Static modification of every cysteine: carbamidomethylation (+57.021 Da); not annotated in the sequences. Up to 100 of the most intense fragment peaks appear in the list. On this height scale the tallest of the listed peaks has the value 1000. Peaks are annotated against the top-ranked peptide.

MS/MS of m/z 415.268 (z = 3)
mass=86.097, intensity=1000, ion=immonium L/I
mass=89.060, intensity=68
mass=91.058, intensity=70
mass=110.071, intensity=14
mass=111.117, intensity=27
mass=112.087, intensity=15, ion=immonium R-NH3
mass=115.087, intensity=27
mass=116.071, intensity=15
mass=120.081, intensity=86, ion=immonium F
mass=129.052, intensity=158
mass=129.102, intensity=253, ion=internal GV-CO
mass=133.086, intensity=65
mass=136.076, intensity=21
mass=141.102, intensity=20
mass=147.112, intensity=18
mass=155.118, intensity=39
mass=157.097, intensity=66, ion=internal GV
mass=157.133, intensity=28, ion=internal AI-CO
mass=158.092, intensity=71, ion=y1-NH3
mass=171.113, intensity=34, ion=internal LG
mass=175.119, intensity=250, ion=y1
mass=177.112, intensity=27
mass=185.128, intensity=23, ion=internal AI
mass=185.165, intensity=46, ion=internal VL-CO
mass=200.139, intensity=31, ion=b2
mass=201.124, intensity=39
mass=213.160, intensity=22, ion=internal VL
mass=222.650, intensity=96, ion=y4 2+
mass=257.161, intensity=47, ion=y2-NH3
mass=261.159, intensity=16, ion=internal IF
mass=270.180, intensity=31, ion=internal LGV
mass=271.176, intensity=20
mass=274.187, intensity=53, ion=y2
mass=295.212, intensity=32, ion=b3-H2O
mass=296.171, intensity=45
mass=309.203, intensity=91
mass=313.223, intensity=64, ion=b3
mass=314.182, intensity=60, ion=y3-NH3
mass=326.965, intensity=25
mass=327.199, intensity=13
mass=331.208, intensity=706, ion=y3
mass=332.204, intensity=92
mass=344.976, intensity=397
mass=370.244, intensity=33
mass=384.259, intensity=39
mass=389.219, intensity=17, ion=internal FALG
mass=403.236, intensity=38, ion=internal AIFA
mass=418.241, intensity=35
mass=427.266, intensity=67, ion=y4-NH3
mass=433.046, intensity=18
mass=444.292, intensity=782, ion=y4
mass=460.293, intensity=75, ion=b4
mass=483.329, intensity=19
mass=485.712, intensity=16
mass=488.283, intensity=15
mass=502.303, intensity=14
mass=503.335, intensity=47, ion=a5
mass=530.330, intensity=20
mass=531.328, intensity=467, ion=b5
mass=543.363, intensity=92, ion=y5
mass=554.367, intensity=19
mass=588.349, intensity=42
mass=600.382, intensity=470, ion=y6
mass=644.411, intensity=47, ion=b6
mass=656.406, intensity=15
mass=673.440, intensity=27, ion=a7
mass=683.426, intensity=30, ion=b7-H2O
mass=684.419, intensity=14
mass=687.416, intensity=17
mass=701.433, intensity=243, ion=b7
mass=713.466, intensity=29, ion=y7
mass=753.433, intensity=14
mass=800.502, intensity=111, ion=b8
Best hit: KAIFALGVLGVR (firm, 99%)
PTMs: none
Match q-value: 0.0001
Precursor neutral mass: 1242.782 Da
Order not fixed by the main ion series: K1-A2

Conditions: The sample under study is from Moorella thermoacetica ATCC 39073. The sample: strain: ATCC 39073; material: spores; treatment: sporulation at 55 °C; medium: meat liver agar; extract: total spore protein extract. Digestion: trypsin. Tandem mass spectra were obtained on Exactive Plus by means of HCD fragmentation.